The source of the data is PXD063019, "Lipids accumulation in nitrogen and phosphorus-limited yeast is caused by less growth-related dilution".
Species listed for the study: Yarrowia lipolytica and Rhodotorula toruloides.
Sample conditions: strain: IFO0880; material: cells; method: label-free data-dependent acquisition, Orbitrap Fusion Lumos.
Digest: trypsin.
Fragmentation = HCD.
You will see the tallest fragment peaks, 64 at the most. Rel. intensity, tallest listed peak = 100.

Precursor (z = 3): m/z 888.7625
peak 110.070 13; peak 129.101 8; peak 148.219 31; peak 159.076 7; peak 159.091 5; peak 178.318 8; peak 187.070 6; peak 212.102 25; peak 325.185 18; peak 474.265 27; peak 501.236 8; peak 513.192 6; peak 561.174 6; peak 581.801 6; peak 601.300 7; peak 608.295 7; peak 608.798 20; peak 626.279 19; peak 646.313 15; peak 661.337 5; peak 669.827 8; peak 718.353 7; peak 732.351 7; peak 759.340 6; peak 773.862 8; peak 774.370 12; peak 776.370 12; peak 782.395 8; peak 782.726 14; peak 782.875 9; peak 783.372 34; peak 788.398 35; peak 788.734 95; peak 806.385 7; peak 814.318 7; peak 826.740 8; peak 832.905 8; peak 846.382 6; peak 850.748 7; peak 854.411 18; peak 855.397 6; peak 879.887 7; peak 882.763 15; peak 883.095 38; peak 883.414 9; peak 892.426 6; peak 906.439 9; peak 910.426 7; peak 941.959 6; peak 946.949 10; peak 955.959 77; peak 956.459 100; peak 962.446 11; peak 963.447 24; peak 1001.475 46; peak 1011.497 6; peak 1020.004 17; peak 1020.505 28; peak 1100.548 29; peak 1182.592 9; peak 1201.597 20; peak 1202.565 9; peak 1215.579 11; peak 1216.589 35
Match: DADPNLKPTTSWHTVFAHGDAVER, near certain
Modifications: none
Formula: C117H174N34O38
Calculated monoisotopic mass: 2663.2728 Da
Share of listed intensity explained: 71%
Bonds covered: 14 of 23
Order not shown by the fragments: D1-A2, P4-N5, P8-T10, S11-W12, G19-D20, A21-R24
Interpreted peaks:
peak 110.070 13 = Imm-H; peak 129.101 8 = none; peak 148.219 31 = none; peak 159.076 7 = a2; peak 159.091 5 = Imm-W; peak 178.318 8 = none; peak 187.070 6 = b2; peak 212.102 25 = int. PN; peak 325.185 18 = int. PNL; peak 474.265 27 = y4; peak 501.236 8 = y9^2; peak 513.192 6 = b5; peak 561.174 6 = none; peak 581.801 6 = none; peak 601.300 7 = y11^2; peak 608.295 7 = none; peak 608.798 20 = none; peak 626.279 19 = b6; peak 646.313 15 = y6; peak 661.337 5 = none; peak 669.827 8 = y12^2; peak 718.353 7 = none; peak 732.351 7 = b13^2; peak 759.340 6 = none; peak 773.862 8 = b14-H2O^2; peak 774.370 12 = b14-H2O^2 13C; peak 776.370 12 = none; peak 782.395 8 = none; peak 782.726 14 = none; peak 782.875 9 = b14^2; peak 783.372 34 = y7; peak 788.398 35 = y21^3; peak 788.734 95 = y21^3 13C; peak 806.385 7 = y14^2; peak 814.318 7 = none; peak 826.740 8 = y22^3; peak 832.905 8 = none; peak 846.382 6 = none; peak 850.748 7 = none; peak 854.411 18 = y8; peak 855.397 6 = none; peak 879.887 7 = none; peak 882.763 15 = precursor-H2O^3; peak 883.095 38 = precursor-NH3^3; peak 883.414 9 = none; peak 892.426 6 = none; peak 906.439 9 = none; peak 910.426 7 = none; peak 941.959 6 = none; peak 946.949 10 = y17-H2O^2; peak 955.959 77 = y17^2; peak 956.459 100 = y17^2 13C; peak 962.446 11 = none; peak 963.447 24 = none; peak 1001.475 46 = y9; peak 1011.497 6 = y18-NH3^2; peak 1020.004 17 = y18^2; peak 1020.505 28 = y18^2 13C; peak 1100.548 29 = y10; peak 1182.592 9 = none; peak 1201.597 20 = y11; peak 1202.565 9 = none; peak 1215.579 11 = none; peak 1216.589 35 = none